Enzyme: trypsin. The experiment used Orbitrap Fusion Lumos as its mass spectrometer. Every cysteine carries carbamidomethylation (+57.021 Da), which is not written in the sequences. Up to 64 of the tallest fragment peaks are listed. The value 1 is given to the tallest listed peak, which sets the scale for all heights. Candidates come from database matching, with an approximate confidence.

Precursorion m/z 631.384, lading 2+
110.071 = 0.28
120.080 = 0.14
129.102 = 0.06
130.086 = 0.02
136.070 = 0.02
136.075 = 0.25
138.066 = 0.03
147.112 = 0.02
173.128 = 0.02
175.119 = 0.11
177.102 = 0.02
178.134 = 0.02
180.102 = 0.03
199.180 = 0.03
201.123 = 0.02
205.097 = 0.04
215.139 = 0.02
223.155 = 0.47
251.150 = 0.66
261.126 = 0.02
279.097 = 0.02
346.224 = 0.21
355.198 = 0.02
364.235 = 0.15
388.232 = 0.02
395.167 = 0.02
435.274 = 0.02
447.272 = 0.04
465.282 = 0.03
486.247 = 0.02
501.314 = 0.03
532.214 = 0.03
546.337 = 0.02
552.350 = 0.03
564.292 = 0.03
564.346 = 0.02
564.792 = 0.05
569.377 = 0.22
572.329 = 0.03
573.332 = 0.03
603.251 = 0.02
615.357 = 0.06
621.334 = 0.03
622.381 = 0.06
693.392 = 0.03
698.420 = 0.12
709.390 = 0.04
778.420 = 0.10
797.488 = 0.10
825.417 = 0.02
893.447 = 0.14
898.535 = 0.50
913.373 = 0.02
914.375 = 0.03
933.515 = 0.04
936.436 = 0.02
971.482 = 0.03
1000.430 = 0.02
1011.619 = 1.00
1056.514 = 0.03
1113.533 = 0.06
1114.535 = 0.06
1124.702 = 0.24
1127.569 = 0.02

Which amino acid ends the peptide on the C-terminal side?
R (arginine).

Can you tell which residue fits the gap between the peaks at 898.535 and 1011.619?
Here the gap is 113.084, a match for leucine or isoleucine (L/I) with its residue mass of 113.084.

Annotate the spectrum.
175.119: y1+ +R, 569.377: y5+, 698.420: y6+ +E, 797.488: y7+ +V, 898.535: y8+ +T, 1011.619: y9+ +I, 1124.702: y10+ +L, 251.150: b2+ +HL, 364.235: b3+ +I, 465.282: b4+ +T, 564.346: b5+ +V, 693.392: b6+ +E, 552.350: y5-NH3+, 346.224: b3-H2O+, 447.272: b4-H2O+, 546.337: b5-H2O+, 223.155: a2+, 622.381: p-H2O++, 173.128: int. TV-CO, 201.123: int. TV, 215.139: int. IT, 110.071: Imm-H

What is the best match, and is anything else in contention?
HLITVEPLAIR - 0.99
Probably co-isolated: FGYDYNLNVR [z=2] - 205.097: b2+, 388.232: y3+, 501.314: y4+, 615.357: y5+, 778.420: y6+, 893.447: y7+, 1056.514: y8+, 1113.533: y9+